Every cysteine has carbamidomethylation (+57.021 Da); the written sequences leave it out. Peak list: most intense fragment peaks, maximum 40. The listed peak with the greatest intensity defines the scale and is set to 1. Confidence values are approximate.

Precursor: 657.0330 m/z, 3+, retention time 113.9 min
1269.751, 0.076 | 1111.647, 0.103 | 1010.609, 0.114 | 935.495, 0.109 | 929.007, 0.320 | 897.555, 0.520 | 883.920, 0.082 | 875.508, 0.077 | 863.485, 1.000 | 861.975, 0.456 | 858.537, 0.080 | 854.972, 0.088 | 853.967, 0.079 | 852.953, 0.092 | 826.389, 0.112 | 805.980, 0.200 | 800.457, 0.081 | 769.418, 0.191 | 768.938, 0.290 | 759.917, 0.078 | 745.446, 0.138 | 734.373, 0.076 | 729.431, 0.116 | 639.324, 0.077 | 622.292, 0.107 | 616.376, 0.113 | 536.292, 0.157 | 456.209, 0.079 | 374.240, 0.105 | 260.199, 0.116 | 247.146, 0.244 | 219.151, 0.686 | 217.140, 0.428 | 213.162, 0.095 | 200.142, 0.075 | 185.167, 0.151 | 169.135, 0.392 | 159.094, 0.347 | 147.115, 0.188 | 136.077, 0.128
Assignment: VFWGSGSHTLPALLENLK [0.99]
PTMs: none
Elemental formula: C92H141N23O25
Error: +15.4 ppm
Explained intensity: 43%
Bond coverage: 9 of 17
Taxon: Homo sapiens
Assigned peaks: y1+ at 147.12; immonium W at 159.09; a2+ at 219.15; b2+ at 247.15; y2+ at 260.20; y3+ at 374.24; y5+ at 616.38; y15-H2O++ at 759.92; y15++ at 768.94; y16-H2O++ at 852.95; y16++ at 861.98; y8+ at 897.56; y17++ at 935.50; y9+ at 1010.61

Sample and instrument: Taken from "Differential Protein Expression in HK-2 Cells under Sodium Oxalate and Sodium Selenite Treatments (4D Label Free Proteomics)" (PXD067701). The sample analysed here came from Homo sapiens. Conditions of this sample: strain: HK-2; material: cells. For digestion, trypsin was used. Mass spectrometer Q Exactive, fragmentation HCD.